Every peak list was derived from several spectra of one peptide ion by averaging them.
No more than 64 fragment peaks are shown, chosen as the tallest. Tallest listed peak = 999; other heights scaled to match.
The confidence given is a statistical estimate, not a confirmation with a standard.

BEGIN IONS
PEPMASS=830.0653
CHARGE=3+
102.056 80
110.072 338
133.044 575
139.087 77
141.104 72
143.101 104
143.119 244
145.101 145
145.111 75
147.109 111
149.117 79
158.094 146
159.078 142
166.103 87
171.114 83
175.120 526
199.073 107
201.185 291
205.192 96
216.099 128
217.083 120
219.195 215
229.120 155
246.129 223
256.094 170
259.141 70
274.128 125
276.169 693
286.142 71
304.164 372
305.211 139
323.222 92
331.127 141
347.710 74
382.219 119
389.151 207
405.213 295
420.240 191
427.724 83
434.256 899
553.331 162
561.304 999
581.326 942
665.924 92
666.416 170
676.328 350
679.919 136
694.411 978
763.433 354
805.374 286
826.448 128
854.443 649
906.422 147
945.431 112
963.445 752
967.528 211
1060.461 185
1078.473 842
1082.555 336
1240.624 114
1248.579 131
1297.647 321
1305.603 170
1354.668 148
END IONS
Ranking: {"(itraq8)-EFIC(cam)IDTGGIDGTEDGVETR": "99%"}
Mods: an iTRAQ 8-plex tag on the N-terminus and carbamidomethylation on C4; Explained intensity: 79%; Backbone bonds with an ion: 18 of 19; Protein match: GTPase Der (der, P0A6P5); Organism: Escherichia coli; Stretches of unproven order: G16-V17
Assignments: 102.056 = immonium E, 133.044 = immonium C(cam), 143.119 = int. GI-CO, 158.094 = y1-NH3, 159.078 = int. TG, 171.114 = int. GI, 175.120 = y1, 199.073 = int. DT-H2O, 216.099 = int. TGG, 217.083 = int. DT, 229.120 = int. ID, 246.129 = int. IC(cam)-CO, 259.141 = y2-NH3, 274.128 = int. IC(cam), 276.169 = y2, 286.142 = int. GID, 305.211 = intact tag, 331.127 = int. DTGG, 389.151 = int. C(cam)ID, 405.213 = y3, 434.256 = b1, 553.331 = a2, 561.304 = y5, 581.326 = b2, 666.416 = a3, 676.328 = y6, 694.411 = b3, 805.374 = y7, 826.448 = a4, 854.443 = b4, 906.422 = y8, 945.431 = y9-H2O, 963.445 = y9, 967.528 = b5, 1060.461 = y10-H2O, 1078.473 = y10, 1082.555 = b6, 1240.624 = b8, 1248.579 = y12, 1297.647 = b9, 1305.603 = y13

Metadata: Sampled organism(s): Escherichia coli. Fragmentation | HCD.